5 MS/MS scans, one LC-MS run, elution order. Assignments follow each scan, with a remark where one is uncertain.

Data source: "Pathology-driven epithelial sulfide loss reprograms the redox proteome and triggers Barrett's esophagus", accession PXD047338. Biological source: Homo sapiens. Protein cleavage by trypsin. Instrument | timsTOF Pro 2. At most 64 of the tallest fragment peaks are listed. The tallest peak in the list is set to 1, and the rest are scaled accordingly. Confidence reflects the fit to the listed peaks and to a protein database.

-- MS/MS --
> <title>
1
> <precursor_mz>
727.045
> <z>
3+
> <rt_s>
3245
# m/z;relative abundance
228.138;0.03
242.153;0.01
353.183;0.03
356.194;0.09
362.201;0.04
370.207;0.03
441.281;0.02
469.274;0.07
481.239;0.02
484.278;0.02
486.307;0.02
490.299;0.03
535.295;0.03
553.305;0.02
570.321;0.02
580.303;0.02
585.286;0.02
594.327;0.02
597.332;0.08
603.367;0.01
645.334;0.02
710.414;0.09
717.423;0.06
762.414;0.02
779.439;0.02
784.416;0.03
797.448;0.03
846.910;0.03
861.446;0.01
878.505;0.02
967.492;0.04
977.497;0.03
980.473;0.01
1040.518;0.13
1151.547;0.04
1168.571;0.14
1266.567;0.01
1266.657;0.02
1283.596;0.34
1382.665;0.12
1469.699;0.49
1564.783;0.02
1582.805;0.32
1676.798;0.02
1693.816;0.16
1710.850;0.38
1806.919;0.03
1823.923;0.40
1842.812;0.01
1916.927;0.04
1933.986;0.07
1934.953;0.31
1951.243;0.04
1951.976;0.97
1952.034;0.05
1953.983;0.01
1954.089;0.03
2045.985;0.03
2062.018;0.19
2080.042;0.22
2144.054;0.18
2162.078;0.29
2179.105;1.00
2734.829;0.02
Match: unassigned

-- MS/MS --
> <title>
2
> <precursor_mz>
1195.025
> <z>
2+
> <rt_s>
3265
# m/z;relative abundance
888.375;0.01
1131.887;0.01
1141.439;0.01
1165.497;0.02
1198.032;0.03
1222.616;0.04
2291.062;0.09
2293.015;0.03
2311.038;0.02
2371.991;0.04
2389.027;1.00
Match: LLEGEDAHLSSSQFSSGS[+79.9663]QSSR (5%); alternatively LLEGEDAHLSSSQFSSGSQS[+79.9663]SR (5%); alternatively LLEGEDAHLSSSQFSS[+79.9663]GSQSSR (5%); alternatively LLEGEDAHLSSSQFSSGSQSS[+79.9663]R (5%)
Same sequence; the site is what is uncertain.
Assigned peaks for the first candidate:
2389.027: precursor

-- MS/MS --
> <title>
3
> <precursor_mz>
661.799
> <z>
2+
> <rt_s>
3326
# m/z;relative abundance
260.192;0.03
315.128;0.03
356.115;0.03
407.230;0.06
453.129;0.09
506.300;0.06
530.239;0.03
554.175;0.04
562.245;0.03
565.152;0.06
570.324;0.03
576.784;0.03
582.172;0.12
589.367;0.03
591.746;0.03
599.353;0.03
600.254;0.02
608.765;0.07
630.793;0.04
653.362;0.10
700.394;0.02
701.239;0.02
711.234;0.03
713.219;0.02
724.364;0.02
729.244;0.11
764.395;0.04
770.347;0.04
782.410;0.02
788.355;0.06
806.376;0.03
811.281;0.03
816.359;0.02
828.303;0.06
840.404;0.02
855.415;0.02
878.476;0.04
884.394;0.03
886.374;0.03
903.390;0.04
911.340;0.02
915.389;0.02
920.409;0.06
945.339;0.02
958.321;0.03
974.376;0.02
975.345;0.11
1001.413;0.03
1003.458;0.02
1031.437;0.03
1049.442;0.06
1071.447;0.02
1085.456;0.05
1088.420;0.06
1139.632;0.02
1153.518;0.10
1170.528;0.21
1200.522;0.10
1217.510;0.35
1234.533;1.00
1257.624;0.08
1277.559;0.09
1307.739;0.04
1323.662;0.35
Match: TTAENEFVM[+15.9949]LK, carrying an aluminium ion in place of three protons (+23.958 Da) at an undetermined site (40%)
Assigned peaks:
260.192: y2
407.230: y3
506.300: y4
589.367: y5-64
653.362: y5
788.355: y6-18
806.376: y6
903.390: y7-17
920.409: y7
1031.437: y8-18
1049.442: y8

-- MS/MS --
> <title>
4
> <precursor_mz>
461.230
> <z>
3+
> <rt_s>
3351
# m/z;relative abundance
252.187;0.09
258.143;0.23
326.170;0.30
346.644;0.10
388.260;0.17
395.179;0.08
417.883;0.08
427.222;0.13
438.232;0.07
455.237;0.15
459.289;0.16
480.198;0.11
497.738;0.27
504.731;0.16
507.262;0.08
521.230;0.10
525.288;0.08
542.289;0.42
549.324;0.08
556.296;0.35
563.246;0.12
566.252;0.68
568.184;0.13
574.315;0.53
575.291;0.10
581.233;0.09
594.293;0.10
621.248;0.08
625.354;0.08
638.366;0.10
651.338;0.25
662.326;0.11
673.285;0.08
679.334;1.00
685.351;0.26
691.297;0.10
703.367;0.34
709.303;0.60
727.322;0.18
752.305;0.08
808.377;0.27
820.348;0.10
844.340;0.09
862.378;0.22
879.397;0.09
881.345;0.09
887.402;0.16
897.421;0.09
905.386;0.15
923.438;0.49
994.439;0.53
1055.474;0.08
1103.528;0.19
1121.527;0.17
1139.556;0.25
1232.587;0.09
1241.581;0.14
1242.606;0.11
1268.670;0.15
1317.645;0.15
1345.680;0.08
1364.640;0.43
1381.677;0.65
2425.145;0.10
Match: NKLEGLEDALQK plus an aluminium ion in place of three protons (+23.958 Da), site not determined (90%)
Assigned peaks:
258.143: y2-17
388.260: y3
455.237: precursor-18^3+
459.289: y4
504.731: y9-18^2+
542.289: b5
574.315: y5
709.303: y6-18
727.322: y6
808.377: b7
897.421: y8
905.386: b8-18
994.439: b9
1121.527: y10-18
1139.556: y10
1381.677: precursor

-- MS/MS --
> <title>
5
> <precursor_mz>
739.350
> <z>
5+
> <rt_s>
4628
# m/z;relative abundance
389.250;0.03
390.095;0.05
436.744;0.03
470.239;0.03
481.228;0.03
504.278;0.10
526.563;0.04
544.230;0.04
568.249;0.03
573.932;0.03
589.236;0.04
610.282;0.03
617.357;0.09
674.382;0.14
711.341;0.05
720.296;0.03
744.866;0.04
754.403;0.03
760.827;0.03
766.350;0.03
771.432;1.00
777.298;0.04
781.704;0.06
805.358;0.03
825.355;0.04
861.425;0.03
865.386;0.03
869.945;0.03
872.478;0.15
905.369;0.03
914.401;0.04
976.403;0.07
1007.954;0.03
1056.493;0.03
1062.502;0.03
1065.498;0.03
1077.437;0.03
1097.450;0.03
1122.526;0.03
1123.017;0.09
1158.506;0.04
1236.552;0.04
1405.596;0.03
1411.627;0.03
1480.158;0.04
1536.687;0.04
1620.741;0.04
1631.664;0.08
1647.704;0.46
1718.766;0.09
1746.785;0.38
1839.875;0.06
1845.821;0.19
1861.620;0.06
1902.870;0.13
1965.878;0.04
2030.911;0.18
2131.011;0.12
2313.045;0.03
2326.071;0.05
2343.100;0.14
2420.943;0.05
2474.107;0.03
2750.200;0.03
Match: KNHEEEM[+15.9949]KEFSNQVVGQVNVEM[+31.9898]DATPGIDLTR (80%); alternatively KNH[+15.9949]EEEMKEFSNQVVGQVNVEM[+31.9898]DATPGIDLTR (5%)
Same sequence; the site is what is uncertain.
Assigned peaks for the first candidate:
389.250: y3
436.744: y8^2+
504.278: y4
617.357: y5
674.382: y6
754.403: y7-17
771.432: y7
781.704: b20^3+
865.386: b14-17^2+
872.478: y8
1056.493: b18-18^2+
1065.498: b18^2+
1122.526: b19^2+
1236.552: b21^2+
1405.596: b11
1647.704: b13
1718.766: a14
1746.785: b14
1845.821: b15
1902.870: b16
2030.911: b17
2326.071: b20-17
2343.100: b20
2750.200: b23